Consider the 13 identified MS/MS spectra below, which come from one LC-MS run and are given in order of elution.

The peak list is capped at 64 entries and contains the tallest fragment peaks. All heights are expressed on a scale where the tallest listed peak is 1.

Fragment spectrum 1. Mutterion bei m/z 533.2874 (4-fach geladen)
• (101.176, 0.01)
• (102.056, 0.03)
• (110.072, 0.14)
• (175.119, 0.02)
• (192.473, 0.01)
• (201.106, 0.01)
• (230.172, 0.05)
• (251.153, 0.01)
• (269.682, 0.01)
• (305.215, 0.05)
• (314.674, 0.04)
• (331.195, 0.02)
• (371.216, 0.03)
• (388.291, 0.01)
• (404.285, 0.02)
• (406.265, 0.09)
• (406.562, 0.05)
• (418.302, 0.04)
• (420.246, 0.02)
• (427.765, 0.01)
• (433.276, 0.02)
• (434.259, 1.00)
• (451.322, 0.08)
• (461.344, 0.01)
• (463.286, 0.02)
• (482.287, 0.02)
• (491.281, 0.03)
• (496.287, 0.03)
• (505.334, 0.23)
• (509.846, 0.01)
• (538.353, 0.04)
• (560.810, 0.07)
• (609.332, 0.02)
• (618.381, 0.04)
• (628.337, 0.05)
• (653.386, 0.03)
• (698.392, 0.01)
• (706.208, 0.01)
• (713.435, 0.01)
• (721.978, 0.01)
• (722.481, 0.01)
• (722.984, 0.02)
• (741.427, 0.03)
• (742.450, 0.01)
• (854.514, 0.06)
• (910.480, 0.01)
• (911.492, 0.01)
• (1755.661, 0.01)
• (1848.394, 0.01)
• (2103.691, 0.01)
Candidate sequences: {"(tmtpro)-GEHLLHEPMEDSK(tmtpro)": "almost certain"}
Chemical formula: C80[13C]14H150N20[15N]4O29S | Cleavages seen: 10 of 12 | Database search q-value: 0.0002
Peak identities: [(451.322, "y1"), (538.353, "y2"), (269.682, "y2++"), (653.386, "y3"), (491.281, "b2"), (628.337, "b3"), (314.674, "b3++"), (741.427, "b4"), (371.216, "b4++"), (854.514, "b5"), (427.765, "b5++"), (496.287, "b6++"), (331.195, "b6+++"), (560.810, "b7++"), (609.332, "b8++"), (406.562, "b8+++"), (463.286, "a2"), (713.435, "a4"), (102.056, "imm E"), (110.072, "imm H"), (305.215, "tag ion")]

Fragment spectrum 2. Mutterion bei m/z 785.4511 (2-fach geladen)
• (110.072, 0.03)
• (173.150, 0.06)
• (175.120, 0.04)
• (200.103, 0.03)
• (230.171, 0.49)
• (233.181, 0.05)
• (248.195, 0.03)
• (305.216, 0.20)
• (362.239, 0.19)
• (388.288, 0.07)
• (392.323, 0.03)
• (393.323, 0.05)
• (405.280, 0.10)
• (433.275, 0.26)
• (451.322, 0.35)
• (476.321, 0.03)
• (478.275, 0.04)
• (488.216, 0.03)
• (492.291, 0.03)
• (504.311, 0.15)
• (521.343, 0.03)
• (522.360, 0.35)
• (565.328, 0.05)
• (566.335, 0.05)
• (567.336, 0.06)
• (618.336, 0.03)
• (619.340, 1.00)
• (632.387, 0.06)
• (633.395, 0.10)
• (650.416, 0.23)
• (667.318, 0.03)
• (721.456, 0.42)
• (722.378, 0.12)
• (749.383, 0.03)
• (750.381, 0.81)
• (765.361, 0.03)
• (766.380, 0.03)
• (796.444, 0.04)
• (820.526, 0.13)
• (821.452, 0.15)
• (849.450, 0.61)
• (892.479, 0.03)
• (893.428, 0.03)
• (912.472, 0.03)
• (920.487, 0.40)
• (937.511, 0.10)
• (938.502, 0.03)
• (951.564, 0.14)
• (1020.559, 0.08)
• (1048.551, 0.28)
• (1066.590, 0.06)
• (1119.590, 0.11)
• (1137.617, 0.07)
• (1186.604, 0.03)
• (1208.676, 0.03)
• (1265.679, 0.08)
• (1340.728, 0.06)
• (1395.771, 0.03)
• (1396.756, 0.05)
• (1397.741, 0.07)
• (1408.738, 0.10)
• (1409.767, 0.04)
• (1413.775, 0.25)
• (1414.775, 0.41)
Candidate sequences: {"(tmtpro)-GAADMVAQAK(tmtpro)": "almost certain"}
Chemical formula: C55[13C]14H118N14[15N]4O20S | Cleavages seen: 9 of 9 | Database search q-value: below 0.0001
Peak identities: [(451.322, "y1"), (522.360, "y2"), (650.416, "y3"), (721.456, "y4"), (820.526, "y5"), (951.564, "y6"), (1066.590, "y7"), (1137.617, "y8"), (1208.676, "y9"), (362.239, "b1"), (433.275, "b2"), (504.311, "b3"), (619.340, "b4"), (750.381, "b5"), (849.450, "b6"), (920.487, "b7"), (1048.551, "b8"), (1119.590, "b9"), (633.395, "y3-NH3"), (405.280, "a2"), (476.321, "a3"), (821.452, "a6"), (200.103, "internal AQ"), (305.216, "tag ion")]

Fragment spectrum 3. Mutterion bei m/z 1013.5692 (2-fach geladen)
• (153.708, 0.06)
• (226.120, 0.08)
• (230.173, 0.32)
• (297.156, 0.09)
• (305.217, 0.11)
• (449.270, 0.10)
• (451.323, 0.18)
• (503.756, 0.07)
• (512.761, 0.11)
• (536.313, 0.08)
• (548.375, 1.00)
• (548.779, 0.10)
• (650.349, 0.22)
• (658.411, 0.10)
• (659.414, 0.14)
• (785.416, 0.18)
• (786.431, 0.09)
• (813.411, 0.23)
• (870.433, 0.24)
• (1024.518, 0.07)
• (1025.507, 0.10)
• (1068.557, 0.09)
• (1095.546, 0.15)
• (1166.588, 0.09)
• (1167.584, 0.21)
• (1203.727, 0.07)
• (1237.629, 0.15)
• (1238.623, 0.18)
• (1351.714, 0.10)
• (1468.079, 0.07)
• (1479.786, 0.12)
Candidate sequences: {"(tmtpro)-GSSGGYGPGAAALQPK(tmtpro)": "almost certain"}
Chemical formula: C77[13C]14H146N20[15N]4O27 | Cleavages seen: 10 of 15 | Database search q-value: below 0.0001
Peak identities: [(451.323, "y1"), (548.375, "y2"), (449.270, "b2"), (650.349, "b5"), (813.411, "b6"), (870.433, "b7"), (1024.518, "b9"), (1095.546, "b10"), (1166.588, "b11"), (1237.629, "b12"), (659.414, "y3-NH3"), (785.416, "a6"), (226.120, "internal QP"), (297.156, "internal PGAA"), (305.217, "tag ion"), (1238.623, "b12 isotope")]

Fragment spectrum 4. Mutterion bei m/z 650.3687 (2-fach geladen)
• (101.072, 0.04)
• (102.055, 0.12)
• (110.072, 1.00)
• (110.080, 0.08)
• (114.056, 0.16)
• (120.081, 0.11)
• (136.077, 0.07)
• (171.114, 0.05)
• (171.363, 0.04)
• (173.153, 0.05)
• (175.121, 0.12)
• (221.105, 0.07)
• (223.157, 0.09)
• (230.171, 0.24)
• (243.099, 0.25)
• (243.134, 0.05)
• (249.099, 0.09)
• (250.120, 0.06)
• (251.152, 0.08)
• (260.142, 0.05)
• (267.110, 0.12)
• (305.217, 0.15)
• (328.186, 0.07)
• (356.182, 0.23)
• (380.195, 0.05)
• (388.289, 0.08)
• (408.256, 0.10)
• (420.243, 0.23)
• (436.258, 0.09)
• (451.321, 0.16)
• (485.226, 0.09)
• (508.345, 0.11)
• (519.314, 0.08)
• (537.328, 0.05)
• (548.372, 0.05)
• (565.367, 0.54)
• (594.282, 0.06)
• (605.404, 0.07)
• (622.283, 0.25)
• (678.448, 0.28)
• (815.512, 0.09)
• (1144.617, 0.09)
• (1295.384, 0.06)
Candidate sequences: {"(ac)-AELEHLGGK(tmtpro)": "almost certain"}
Chemical formula: C51[13C]7H95N13[15N]2O18 | Cleavages seen: 8 of 8 | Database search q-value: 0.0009
Peak identities: [(451.321, "y1"), (508.345, "y2"), (565.367, "y3"), (678.448, "y4"), (815.512, "y5"), (408.256, "y5++"), (114.056, "b1"), (243.099, "b2"), (356.182, "b3"), (485.226, "b4"), (622.283, "b5"), (328.186, "a3"), (171.114, "internal LG"), (223.157, "internal HL-CO"), (243.134, "internal EL"), (249.099, "internal EH-H2O"), (251.152, "internal HL"), (267.110, "internal EH"), (380.195, "internal LEH"), (102.055, "imm E"), (110.072, "imm H"), (305.217, "tag ion")]

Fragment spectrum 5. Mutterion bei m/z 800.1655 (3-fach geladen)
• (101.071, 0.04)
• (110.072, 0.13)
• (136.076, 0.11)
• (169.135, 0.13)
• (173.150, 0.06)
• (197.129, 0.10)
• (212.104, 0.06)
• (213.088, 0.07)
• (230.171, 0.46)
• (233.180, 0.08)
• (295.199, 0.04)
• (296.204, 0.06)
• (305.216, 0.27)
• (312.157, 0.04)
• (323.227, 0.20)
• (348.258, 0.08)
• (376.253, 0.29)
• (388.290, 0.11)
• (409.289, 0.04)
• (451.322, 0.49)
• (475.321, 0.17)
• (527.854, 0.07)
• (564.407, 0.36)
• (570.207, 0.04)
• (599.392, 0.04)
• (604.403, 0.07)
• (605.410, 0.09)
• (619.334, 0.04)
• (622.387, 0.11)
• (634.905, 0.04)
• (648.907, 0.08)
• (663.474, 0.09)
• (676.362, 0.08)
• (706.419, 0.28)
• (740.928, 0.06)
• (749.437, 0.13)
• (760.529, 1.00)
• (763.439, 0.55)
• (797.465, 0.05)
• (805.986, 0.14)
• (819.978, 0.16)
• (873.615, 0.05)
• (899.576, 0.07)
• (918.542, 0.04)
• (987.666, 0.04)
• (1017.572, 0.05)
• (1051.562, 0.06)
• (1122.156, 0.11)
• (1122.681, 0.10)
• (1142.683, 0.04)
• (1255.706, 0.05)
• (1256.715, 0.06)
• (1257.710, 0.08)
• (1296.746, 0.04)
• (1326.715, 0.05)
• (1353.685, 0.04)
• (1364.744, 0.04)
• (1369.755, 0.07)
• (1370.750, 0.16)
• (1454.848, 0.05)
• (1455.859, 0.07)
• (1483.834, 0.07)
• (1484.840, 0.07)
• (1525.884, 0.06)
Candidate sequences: {"(tmtpro)-AVFK(tmtpro)GGQDNIPVLK(tmtpro)": "almost certain"}
Chemical formula: C92[13C]21H187N21[15N]6O28 | Cleavages seen: 11 of 13 | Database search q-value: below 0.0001
Peak identities: [(451.322, "y1"), (564.407, "y2"), (663.474, "y3"), (760.529, "y4"), (873.615, "y5"), (987.666, "y6"), (376.253, "b1"), (475.321, "b2"), (622.387, "b3"), (527.854, "b4++"), (648.907, "b7++"), (706.419, "b8++"), (1525.884, "b9"), (763.439, "b9++"), (819.978, "b10++"), (348.258, "a1"), (169.135, "internal PV-CO"), (197.129, "internal PV"), (101.071, "imm Q"), (305.216, "tag ion")]

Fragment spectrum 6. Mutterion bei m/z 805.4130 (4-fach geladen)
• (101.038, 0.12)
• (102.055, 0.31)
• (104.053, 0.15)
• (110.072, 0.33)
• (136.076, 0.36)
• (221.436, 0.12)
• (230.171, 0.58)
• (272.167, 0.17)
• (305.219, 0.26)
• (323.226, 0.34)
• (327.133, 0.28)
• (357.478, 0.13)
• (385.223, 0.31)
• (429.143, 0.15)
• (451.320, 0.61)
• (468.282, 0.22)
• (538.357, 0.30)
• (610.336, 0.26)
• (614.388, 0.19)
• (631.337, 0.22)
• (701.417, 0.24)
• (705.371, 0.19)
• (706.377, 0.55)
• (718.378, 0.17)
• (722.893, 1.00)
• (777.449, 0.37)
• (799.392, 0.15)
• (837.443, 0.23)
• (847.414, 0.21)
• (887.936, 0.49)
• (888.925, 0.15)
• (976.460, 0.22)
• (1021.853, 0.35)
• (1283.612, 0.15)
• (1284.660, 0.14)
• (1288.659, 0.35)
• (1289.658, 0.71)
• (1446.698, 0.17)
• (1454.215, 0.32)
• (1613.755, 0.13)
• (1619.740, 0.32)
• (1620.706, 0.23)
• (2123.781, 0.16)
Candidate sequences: {"(tmtpro)-YYSEEAEVDLRDPGRDYELYK(tmtpro)": "highly likely"}
Chemical formula: C132[13C]14H218N30[15N]4O47 | Cleavages seen: 9 of 20 | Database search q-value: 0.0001
Peak identities: [(451.320, "y1"), (614.388, "y2"), (722.893, "y9++"), (610.336, "y12+++"), (468.282, "b1"), (631.337, "b2"), (718.378, "b3"), (847.414, "b4"), (976.460, "b5"), (887.936, "b12++"), (385.223, "internal DLR"), (102.055, "imm E"), (136.076, "imm Y")]

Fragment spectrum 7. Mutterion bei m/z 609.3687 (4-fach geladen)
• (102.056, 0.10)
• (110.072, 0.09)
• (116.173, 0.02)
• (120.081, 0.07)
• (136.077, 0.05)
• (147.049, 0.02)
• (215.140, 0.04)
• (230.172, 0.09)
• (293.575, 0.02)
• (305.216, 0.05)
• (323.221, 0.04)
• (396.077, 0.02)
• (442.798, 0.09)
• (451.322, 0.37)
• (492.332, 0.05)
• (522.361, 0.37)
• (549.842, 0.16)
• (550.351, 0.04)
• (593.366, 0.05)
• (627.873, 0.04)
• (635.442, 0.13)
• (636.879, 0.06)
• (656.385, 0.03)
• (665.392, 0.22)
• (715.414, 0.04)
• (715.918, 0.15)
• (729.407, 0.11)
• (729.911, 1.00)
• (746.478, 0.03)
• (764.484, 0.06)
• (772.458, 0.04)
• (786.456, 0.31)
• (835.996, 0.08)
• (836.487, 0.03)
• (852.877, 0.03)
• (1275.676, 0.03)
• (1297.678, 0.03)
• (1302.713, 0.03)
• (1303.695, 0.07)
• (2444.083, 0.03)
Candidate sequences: {"(tmtpro)-FK(tmtpro)VDSSGEIVELAK(tmtpro)": "almost certain"}
Chemical formula: C92[13C]21H187N19[15N]6O32 | Cleavages seen: 12 of 13 | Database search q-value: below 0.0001
Peak identities: [(451.322, "y1"), (522.361, "y2"), (635.442, "y3"), (764.484, "y4"), (442.798, "b2++"), (492.332, "b3++"), (549.842, "b4++"), (593.366, "b5++"), (636.879, "b6++"), (665.392, "b7++"), (729.911, "b8++"), (786.456, "b9++"), (835.996, "b10++"), (746.478, "y4-H2O"), (627.873, "b6-H2O++"), (656.385, "b7-H2O++"), (102.056, "imm E"), (120.081, "imm F"), (305.216, "tag ion")]

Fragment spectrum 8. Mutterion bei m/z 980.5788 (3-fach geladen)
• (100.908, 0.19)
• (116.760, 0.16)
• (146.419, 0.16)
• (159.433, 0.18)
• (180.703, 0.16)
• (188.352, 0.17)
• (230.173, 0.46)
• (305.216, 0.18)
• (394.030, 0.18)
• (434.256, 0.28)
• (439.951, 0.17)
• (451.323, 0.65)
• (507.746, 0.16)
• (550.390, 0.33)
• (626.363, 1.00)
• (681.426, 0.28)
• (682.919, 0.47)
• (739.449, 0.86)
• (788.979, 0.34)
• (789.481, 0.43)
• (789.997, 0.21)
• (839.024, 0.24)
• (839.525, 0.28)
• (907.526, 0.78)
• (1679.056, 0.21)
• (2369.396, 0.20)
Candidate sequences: {"(tmtpro)-EVNK(tmtpro)GDILVVATGQPEMVK(tmtpro)": "highly likely"}
Chemical formula: C112[13C]21H226N26[15N]6O38S | Cleavages seen: 8 of 18 | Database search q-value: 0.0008
Peak identities: [(451.323, "y1"), (550.390, "y2"), (681.426, "y3"), (907.526, "y5"), (434.256, "b1"), (626.363, "b6++"), (739.449, "b8++"), (788.979, "b9++"), (305.216, "tag ion"), (789.481, "b9++ isotope")]

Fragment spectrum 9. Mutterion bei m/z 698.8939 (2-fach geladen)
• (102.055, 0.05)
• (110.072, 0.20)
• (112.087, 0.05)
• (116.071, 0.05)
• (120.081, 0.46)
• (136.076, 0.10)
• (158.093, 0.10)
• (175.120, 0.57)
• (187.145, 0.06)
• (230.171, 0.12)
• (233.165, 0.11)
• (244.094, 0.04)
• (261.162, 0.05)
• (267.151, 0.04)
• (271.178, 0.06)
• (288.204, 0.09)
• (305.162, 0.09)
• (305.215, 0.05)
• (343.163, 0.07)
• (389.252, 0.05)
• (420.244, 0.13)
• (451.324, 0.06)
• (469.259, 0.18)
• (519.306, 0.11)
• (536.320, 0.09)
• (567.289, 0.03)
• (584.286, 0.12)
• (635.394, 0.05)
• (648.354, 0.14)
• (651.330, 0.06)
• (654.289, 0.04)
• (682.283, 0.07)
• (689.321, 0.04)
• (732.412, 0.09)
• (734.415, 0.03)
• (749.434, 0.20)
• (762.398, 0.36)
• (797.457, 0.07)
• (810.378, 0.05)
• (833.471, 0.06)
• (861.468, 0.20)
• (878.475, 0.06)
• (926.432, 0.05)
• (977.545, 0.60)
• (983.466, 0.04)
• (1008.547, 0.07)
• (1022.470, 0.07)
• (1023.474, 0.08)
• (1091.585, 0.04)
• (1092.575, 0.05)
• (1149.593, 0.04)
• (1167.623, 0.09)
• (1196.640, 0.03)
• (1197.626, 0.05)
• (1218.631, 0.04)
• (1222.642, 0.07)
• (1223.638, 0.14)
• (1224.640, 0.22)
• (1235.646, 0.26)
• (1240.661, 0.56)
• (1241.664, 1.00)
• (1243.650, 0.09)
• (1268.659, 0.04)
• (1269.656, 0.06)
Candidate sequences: {"(tmtpro)-DVENVFTIR": "almost certain"}
Chemical formula: C56[13C]7H102N14[15N]2O19 | Cleavages seen: 8 of 8 | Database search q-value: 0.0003
Peak identities: [(175.120, "y1"), (288.204, "y2"), (389.252, "y3"), (536.320, "y4"), (635.394, "y5"), (749.434, "y6"), (878.475, "y7"), (977.545, "y8"), (420.244, "b1"), (519.306, "b2"), (648.354, "b3"), (762.398, "b4"), (861.468, "b5"), (158.093, "y1-NH3"), (271.178, "y2-NH3"), (732.412, "y6-NH3"), (833.471, "a5"), (244.094, "internal EN"), (343.163, "internal VEN"), (102.055, "imm E"), (112.087, "imm R-NH3"), (120.081, "imm F"), (305.215, "tag ion")]

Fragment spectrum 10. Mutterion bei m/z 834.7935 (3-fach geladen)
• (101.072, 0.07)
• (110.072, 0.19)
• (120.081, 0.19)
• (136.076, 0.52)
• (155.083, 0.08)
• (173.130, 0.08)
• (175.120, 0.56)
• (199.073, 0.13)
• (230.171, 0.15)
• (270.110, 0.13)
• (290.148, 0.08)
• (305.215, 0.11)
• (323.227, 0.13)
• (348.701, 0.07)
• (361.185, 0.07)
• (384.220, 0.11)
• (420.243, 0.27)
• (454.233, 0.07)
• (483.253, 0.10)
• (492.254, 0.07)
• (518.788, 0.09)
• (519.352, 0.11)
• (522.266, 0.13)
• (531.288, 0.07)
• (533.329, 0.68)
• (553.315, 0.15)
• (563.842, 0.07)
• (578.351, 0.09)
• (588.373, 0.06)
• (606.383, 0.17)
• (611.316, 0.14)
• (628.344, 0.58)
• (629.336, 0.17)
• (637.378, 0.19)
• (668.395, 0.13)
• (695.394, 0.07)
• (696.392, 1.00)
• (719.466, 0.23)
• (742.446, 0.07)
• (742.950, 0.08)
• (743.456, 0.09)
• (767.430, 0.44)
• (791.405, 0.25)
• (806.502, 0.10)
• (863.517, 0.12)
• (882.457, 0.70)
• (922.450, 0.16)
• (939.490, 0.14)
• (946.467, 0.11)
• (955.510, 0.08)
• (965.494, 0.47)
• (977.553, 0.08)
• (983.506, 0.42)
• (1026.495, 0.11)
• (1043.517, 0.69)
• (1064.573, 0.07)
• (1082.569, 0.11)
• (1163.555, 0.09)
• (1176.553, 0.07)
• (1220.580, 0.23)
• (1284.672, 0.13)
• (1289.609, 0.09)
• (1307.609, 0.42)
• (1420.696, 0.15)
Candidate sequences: {"(tmtpro)-TLSLSGNQLGALPPQLC(cam)C(cam)LR": "almost certain"}
Chemical formula: C101[13C]7H185N29[15N]2O32S2 | Cleavages seen: 11 of 19 | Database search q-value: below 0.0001
Peak identities: [(175.120, "y1"), (361.185, "y5++"), (946.467, "y7"), (1043.517, "y8"), (522.266, "y8++"), (1284.672, "y11"), (519.352, "b2"), (606.383, "b3"), (719.466, "b4"), (806.502, "b5"), (863.517, "b6"), (977.553, "b7"), (1026.495, "y8-NH3"), (983.506, "y18-H2O++"), (588.373, "b3-H2O"), (101.072, "imm Q"), (305.215, "tag ion")]

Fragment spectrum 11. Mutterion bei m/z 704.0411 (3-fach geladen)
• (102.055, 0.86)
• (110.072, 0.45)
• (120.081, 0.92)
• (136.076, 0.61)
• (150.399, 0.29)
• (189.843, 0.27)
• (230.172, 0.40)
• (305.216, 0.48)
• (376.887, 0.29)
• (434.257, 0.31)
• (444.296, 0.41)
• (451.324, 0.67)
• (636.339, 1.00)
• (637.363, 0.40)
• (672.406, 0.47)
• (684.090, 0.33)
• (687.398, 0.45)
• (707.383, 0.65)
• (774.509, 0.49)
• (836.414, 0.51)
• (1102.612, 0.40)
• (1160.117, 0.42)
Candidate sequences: {"(tmtpro)-AMEAEATSTELEVVLGR": "highly likely"}
Chemical formula: C83[13C]7H153N21[15N]2O32S | Cleavages seen: 6 of 16 | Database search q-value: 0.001
Peak identities: [(444.296, "y4"), (672.406, "y6"), (1102.612, "y10"), (636.339, "b3"), (707.383, "b4"), (836.414, "b5"), (102.055, "imm E"), (305.216, "tag ion")]

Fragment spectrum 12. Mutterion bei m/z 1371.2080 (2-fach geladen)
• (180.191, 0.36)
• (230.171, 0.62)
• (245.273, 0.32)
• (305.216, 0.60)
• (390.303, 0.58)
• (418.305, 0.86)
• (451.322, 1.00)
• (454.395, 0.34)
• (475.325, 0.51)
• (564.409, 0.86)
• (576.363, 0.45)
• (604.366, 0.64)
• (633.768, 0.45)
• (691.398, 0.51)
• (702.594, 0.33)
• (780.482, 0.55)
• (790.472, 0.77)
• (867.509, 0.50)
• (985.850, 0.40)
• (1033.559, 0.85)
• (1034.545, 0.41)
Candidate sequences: {"(tmtpro)-LGESVQDLSSFDEYSSELK(tmtpro)": "almost certain"}
Chemical formula: C108[13C]14H191N23[15N]4O43 | Cleavages seen: 10 of 18 | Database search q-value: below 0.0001
Peak identities: [(451.322, "y1"), (564.409, "y2"), (780.482, "y4"), (867.509, "y5"), (418.305, "b1"), (475.325, "b2"), (604.366, "b3"), (691.398, "b4"), (790.472, "b5"), (1033.559, "b7"), (390.303, "a1"), (576.363, "a3"), (305.216, "tag ion")]

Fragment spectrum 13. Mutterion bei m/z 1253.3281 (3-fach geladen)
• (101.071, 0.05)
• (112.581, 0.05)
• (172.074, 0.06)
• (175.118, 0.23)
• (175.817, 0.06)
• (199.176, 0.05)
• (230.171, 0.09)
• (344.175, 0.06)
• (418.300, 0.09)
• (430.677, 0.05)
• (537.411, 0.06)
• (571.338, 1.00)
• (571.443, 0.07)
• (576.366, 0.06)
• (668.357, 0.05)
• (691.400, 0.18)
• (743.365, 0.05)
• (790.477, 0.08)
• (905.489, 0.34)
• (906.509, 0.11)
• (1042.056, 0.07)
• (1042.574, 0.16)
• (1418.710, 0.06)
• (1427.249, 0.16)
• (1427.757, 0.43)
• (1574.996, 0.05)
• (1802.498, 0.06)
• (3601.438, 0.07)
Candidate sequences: {"(tmtpro)-LSADVDPLSVQMDLLSLSSQTPSLNRDPIWR": "highly likely"}
Chemical formula: C158[13C]7H270N42[15N]2O53S | Cleavages seen: 8 of 30 | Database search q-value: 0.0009
Peak identities: [(175.118, "y1"), (571.338, "y4"), (1042.056, "y18++"), (1427.249, "y25++"), (418.300, "b1"), (576.366, "b3"), (691.400, "b4"), (790.477, "b5"), (905.489, "b6"), (344.175, "y2-NH3"), (668.357, "y5-H2O"), (1418.710, "y25-NH3++"), (101.071, "imm Q"), (1427.757, "y25++ isotope")]

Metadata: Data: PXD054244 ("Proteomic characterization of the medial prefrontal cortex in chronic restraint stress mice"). The sample is from Mus musculus. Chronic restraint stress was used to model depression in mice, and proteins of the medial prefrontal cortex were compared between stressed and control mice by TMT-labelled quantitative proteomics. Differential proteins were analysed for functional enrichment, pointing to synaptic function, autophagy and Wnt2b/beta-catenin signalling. Sample conditions: material: medial prefrontal cortex. Protease for the digest: trypsin. Instrument = Orbitrap Fusion Lumos.